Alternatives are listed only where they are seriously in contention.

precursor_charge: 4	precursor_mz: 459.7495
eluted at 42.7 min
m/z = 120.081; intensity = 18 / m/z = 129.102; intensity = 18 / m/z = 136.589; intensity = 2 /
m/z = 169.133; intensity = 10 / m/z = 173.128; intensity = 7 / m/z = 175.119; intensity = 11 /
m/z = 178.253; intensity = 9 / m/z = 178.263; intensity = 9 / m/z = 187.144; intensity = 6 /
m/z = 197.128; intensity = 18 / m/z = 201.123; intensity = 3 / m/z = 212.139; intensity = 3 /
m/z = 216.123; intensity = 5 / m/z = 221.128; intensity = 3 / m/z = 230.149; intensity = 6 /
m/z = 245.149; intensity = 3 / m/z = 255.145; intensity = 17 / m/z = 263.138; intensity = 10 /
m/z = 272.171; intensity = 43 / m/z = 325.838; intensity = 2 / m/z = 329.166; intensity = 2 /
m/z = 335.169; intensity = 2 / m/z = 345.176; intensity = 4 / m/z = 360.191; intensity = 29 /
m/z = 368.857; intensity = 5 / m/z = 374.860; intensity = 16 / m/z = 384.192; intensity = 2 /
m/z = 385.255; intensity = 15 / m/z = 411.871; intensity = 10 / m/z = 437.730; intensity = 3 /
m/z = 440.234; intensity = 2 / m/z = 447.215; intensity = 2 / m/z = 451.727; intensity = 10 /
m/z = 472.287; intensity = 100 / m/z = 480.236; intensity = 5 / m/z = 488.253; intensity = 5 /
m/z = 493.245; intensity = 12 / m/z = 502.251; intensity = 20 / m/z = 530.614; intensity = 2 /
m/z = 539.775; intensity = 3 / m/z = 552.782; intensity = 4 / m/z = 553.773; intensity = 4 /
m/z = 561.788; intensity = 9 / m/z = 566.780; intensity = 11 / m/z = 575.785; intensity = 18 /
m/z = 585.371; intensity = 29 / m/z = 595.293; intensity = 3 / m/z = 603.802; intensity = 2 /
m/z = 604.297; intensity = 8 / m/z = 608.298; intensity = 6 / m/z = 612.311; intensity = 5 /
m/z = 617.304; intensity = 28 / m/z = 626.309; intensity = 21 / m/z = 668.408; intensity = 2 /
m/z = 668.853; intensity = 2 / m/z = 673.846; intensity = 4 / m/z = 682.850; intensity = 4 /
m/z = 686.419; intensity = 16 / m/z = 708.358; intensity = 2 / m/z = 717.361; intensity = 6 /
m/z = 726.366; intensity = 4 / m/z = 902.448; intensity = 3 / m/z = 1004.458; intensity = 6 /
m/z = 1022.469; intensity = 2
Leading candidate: TKDTYRHTFTLSLPR
Assignment confidence: very strong
Modified residues: none; Calculated monoisotopic mass: 1834.9690 Da; Precursor mass error: -0.0 ppm; Cleavages seen: 10 of 14; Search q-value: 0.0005; Protein's organism: Homo sapiens; Order not shown by the fragments: T1-K2, T4-H7
Identified fragments:
immonium F: 120.08
y2++: 136.59
internal LS-CO: 173.13
y1: 175.12
internal LS: 201.12
b2-H2O: 212.14
b2: 230.15
y2-NH3: 255.15
y2: 272.17
b8+++: 335.17
b3: 345.18
b9+++: 384.19
y3: 385.26
b7++: 451.73
y4: 472.29
b8-H2O++: 493.25
b8++: 502.25
b9-H2O++: 566.78
b9++: 575.79
y5: 585.37
b10-H2O++: 617.30
b10++: 626.31
y6-H2O: 668.41
b11-H2O++: 673.85
b11++: 682.85
y6: 686.42
b12-H2O++: 717.36
b12++: 726.37
b7: 902.45

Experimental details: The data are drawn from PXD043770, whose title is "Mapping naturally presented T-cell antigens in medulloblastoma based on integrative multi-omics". This sample is of Homo sapiens origin. The analysis was done without digesting the sample with a protease. MS2 spectra: HCD, acquired on Orbitrap Fusion Lumos.